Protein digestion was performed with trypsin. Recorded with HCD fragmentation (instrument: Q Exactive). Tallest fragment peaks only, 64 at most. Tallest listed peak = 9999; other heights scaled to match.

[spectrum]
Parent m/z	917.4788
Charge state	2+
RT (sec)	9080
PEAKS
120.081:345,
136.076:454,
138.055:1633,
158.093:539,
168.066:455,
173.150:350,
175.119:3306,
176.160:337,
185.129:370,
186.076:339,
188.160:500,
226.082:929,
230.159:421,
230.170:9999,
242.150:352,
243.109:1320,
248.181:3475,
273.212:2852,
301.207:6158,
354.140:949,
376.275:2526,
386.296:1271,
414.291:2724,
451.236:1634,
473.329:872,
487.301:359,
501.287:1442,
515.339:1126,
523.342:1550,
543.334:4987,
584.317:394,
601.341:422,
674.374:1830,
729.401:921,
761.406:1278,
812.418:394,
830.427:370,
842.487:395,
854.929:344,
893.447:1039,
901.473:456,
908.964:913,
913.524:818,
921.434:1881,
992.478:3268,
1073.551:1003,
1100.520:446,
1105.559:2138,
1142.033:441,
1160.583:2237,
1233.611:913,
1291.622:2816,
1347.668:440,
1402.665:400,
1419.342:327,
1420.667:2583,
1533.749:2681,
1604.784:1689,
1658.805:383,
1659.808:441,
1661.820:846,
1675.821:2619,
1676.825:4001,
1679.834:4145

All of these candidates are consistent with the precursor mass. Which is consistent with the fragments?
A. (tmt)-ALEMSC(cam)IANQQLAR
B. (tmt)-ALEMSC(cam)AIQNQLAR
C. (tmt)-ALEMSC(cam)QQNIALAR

Option B. How many b and y ions match? 18 for A, 21 for B and 14 for C.

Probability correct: 99%
Peaks accounted for: 158.09 [y1-NH3], 175.12 [y1], 185.13 [int(AI)], 230.17 [tag ion], 242.15 [int(IQ)], 243.11 [int(QN)], 273.21 [a1], 301.21 [b1], 386.30 [a2], 414.29 [b2], 487.30 [y4], 515.34 [a3], 543.33 [b3], 584.32 [y5-NH3], 601.34 [y5], 674.37 [b4], 729.40 [y6], 761.41 [b5], 842.49 [y7], 893.45 [a6], 908.96 [prec-NH3++], 913.52 [y8], 921.43 [b6], 992.48 [b7], 1073.55 [y9], 1105.56 [b8], 1160.58 [y10], 1233.61 [b9], 1291.62 [y11], 1347.67 [b10], 1402.67 [y12-H2O], 1420.67 [y12], 1533.75 [y13]